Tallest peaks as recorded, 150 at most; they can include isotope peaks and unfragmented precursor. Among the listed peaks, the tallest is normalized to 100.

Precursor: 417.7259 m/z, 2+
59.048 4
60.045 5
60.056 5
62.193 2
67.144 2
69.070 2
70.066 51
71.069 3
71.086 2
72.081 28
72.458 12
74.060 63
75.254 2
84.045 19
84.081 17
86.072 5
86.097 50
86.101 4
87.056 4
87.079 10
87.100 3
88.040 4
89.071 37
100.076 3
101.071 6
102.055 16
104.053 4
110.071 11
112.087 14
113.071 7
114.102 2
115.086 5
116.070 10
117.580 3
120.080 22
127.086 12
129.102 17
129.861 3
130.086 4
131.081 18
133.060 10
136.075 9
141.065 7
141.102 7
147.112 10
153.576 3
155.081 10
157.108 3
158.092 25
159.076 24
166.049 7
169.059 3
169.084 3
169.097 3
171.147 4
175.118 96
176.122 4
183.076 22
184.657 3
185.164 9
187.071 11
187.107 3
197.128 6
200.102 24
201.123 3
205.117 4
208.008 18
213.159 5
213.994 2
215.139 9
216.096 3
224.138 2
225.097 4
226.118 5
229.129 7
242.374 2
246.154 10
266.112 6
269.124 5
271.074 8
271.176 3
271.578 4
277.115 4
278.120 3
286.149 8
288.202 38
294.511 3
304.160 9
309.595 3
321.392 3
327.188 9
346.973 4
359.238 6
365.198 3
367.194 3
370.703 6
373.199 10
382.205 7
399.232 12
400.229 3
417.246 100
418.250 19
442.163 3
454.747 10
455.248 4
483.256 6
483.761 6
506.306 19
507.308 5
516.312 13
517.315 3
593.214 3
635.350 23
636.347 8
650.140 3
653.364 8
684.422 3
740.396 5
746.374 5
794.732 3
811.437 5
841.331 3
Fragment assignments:
* 84.045 = immonium E-18
* 86.097 = immonium L/I
* 101.071 = immonium Q
* 102.055 = immonium E
* 112.087 = immonium R-17
* 120.080 = immonium F
* 157.108 = y1-18
* 158.092 = y1-17
* 175.118 = y1
* 176.122 = y1 13C
* 183.076 = b2-17
* 200.102 = b2
* 229.129 = y2-17
* 246.154 = y2
* 359.238 = y3
* 373.199 = y6-18^2+
* 382.205 = y6^2+
* 506.306 = y4
* 507.308 = y4 13C
* 635.350 = y5
* 746.374 = y6-17
Peptide candidates: {"AQEFLAR": 0.99}
PTMs: none; Theoretical neutral mass: 833.4396 Da; Bond coverage: 6 of 6; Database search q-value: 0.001; Protein's organism: Nitrospira moscoviensis
Further peaks fit a co-eluting peptide: TGEGPASHVLER, 3+, precursor 418.21. Ions: b2 159.076, y2 304.160, y3 417.246, y4 516.312, y6 740.396, y7 811.437

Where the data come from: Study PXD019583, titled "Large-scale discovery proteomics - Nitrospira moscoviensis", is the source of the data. The specimen is from Nitrospira moscoviensis. Experimental condition: run type: fraction series; strain: M-1; genome: NZ_CP011801.1; material: cells; medium: NOB mineral salts medium with nitrite; setting: membrane bioreactor, steady state; extract: soluble protein fraction, high pH reversed-phase fractionated; fraction: high pH fraction 2. Proteins were subjected to digestion with trypsin. Mass spectrometer: Q Exactive.